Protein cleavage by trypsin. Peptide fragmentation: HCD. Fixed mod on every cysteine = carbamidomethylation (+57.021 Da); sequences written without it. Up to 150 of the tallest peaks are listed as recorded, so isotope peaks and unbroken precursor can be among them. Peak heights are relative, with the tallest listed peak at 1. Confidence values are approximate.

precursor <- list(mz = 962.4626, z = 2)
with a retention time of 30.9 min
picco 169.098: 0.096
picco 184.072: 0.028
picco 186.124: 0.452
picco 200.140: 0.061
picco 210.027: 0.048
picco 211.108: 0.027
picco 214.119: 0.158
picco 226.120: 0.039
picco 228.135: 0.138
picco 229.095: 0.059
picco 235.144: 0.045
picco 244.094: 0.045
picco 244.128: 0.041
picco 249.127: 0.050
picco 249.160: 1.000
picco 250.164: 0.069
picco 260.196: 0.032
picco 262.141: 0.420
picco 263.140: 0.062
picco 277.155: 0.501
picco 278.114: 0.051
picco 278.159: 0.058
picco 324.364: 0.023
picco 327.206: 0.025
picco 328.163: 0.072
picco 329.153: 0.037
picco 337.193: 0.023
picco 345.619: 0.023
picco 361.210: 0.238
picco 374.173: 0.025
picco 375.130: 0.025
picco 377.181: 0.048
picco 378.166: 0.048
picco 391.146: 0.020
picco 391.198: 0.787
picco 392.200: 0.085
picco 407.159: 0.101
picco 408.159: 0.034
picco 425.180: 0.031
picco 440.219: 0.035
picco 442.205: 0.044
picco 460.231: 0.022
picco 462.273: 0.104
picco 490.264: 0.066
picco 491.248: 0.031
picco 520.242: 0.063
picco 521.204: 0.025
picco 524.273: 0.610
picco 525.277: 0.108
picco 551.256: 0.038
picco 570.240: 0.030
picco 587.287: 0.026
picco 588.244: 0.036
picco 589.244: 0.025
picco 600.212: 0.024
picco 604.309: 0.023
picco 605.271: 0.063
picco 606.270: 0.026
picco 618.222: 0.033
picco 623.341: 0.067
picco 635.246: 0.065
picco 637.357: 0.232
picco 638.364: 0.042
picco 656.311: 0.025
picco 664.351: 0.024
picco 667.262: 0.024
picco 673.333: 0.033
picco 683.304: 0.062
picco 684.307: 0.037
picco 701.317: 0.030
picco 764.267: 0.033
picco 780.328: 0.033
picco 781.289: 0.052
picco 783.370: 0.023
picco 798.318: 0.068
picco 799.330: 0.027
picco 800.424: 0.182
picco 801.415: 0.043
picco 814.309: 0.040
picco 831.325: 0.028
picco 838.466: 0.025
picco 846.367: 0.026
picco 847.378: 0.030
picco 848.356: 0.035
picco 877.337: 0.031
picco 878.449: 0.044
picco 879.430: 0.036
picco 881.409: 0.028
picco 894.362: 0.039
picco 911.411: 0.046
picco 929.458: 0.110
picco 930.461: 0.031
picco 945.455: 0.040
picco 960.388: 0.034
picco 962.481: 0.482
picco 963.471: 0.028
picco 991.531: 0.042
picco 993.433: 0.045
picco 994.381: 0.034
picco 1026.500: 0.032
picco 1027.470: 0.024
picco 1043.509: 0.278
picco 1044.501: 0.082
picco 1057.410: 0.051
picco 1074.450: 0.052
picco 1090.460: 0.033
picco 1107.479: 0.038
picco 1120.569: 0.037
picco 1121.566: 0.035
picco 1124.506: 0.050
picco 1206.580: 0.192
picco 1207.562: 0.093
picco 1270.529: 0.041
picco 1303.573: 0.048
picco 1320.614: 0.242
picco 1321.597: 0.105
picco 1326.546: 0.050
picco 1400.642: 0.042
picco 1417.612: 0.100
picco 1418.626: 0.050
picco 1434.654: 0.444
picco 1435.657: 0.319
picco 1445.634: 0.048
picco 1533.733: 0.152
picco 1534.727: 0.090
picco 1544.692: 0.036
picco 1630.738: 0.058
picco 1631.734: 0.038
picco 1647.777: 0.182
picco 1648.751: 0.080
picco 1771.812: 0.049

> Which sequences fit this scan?
YINVNNYNEYIYVDK (confidence 0.99)

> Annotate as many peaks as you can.
- 262.141: y2
- 361.210: y3
- 524.273: y4
- 637.357: y5
- 800.424: y6
- 929.458: y7
- 1043.509: y8
- 1206.580: y9
- 1320.614: y10
- 1434.654: y11
- 1533.733: y12
- 1647.777: y13
- 277.155: b2
- 391.198: b3
- 490.264: b4
- 604.309: b5
- 881.409: b7
- 1124.506: b9
- 1400.642: b11
- 244.128: y2-H2O
- 1303.573: y10-NH3
- 1417.612: y11-NH3
- 1630.738: y13-NH3
- 374.173: b3-NH3
- 587.287: b5-NH3
- 701.317: b6-NH3
- 1107.479: b9-NH3
- 1270.529: b10-NH3
- 249.160: a2
- 462.273: a4
- 186.124: int(NV-CO)
- 200.140: int(IN-CO)
- 214.119: int(NV)
- 228.135: int(IN)
- 229.095: int(NN)
- 235.144: int(YV-CO)
- 244.094: int(NE)
- 263.140: int(YV)
- 278.114: int(NY)
- 327.206: int(INV)
- 328.163: int(NVN)
- 378.166: int(YVD)
- 407.159: int(YNE)
- 440.219: int(YIY)
- 442.205: int(NVNN)
- 491.248: int(IYVD)
- 520.242: int(NEYI)
- 521.204: int(NYNE)
- 250.164: a2 iso1
- 278.159: b2 iso1
- 392.200: b3 iso1
- 408.159: int(YNE) iso1
- 525.277: y4 iso1
- 638.364: y5 iso1
- 930.461: y7 iso1
- 1418.626: y11-NH3 iso1
- 1435.657: y11 iso1
- 1534.727: y12 iso1
- 1631.734: y13-NH3 iso1

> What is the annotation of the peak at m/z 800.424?
The peak at m/z 800.424 belongs to y6, i.e. the last 6 residues (YIYVDK), charge 1+.

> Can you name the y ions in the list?
y2, y3, y4, y5, y6, y7, y8, y9, y10, y11, y12 and y13.

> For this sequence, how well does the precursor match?
m/z calculated: 962.4598. Resulting error: +2.9 ppm.

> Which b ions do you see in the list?
b2, b3, b4, b5, b7, b9 and b11.